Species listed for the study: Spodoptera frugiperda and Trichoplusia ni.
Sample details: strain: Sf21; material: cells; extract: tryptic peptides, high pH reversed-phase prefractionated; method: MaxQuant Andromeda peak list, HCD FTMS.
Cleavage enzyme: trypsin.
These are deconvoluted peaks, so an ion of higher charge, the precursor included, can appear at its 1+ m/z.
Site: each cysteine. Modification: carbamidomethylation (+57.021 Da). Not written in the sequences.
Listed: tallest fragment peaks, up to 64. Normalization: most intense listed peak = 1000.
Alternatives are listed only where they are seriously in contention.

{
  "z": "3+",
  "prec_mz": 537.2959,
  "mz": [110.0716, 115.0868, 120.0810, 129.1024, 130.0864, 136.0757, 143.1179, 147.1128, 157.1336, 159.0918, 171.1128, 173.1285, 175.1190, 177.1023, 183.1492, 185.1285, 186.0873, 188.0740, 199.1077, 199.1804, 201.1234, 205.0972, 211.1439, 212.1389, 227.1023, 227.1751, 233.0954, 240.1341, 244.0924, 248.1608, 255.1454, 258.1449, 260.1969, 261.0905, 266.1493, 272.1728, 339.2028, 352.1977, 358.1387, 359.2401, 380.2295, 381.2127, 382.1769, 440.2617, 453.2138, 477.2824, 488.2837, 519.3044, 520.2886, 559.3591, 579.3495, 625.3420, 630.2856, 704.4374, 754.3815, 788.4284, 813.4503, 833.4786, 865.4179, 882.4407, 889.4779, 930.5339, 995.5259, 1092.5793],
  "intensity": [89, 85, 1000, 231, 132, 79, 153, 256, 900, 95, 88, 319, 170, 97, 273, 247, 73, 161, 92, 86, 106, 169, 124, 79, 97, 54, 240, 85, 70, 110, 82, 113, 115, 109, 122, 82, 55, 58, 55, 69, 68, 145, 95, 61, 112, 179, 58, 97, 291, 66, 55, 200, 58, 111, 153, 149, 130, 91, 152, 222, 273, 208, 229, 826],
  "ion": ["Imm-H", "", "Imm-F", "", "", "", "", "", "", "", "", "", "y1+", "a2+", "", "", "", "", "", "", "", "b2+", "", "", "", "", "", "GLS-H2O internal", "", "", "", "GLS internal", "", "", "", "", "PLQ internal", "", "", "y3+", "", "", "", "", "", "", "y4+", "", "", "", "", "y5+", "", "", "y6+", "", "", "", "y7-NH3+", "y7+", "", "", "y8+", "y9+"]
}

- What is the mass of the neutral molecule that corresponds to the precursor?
  The m/z less the proton mass (1.00728), all multiplied by 3, is 1608.866 Da.

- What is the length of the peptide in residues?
  It has 14 residues.

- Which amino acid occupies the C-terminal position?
  It is arginine (R).

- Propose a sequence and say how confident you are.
  1) FGLSLPLQEHEALR (secure)

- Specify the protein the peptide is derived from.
  LOW QUALITY PROTEIN: ral GTPase-activating protein subunit beta (LOC118274358, A0A9R0F647, Spodoptera frugiperda), residues 75 to 88; it is shared, with other genes numbering 2.

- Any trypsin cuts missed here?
  Count: 0.

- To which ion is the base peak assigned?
  That peak, m/z 120.0810, is Imm-F: the immonium ion of phenylalanine.

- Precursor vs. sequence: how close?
  Against the calculated m/z of 537.2947, the error is +2.2 ppm.